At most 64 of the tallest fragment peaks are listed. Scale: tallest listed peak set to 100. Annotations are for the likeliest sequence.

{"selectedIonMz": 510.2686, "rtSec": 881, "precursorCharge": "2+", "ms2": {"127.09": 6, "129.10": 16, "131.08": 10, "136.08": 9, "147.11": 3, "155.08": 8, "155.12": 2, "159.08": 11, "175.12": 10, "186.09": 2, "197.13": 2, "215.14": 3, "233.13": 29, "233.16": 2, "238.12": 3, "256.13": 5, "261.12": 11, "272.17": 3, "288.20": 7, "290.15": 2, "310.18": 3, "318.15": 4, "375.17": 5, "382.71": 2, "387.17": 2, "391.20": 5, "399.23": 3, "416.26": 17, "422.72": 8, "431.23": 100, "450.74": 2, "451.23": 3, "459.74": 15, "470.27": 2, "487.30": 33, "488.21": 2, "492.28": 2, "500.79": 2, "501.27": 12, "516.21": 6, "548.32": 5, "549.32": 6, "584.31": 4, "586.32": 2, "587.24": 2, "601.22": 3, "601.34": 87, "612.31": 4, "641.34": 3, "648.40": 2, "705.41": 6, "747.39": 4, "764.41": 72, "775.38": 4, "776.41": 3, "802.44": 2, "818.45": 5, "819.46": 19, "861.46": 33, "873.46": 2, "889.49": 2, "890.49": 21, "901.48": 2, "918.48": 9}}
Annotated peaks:
175.12 → y1 +R
288.20 → y2 +I
416.26 → y3 +Q
487.30 → y4 +A
601.34 → y5 +N
764.41 → y6 +Y
382.71 → y6++
861.46 → y7 +P
431.23 → y7++
918.48 → y8 +G
459.74 → y8++
159.08 → b2 +TG
256.13 → b3 +P
399.23 → y3-NH3
470.27 → y4-NH3
584.31 → y5-NH3
422.72 → y7-NH3++
451.23 → y8-NH3++
238.12 → b3-H2O
516.21 → b5-NH3
587.24 → b6-NH3
131.08 → a2
127.09 → int(GP-CO)
155.08 → int(GP)
186.09 → int(NA)
233.13 → int(PY-CO)
261.12 → int(PY)
318.15 → int(GPY)
375.17 → int(PYN)
136.08 → Imm-Y
Proposed peptides:
* TGPYNAQIR, probability 0.99
Chemical formula: C44H70N14O14; Monoisotopic mass: 1018.5196 Da; Matched intensity: 76%; Organism: Cellulophaga lytica; Precursor neutral mass: 1018.523 Da

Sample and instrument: Species listed for the study: Cellulophaga lytica and Pseudosulfitobacter pseudonitzschiae. Proteins were subjected to digestion with trypsin. Tandem mass spectra were obtained on Orbitrap Exploris 480 by means of HCD fragmentation.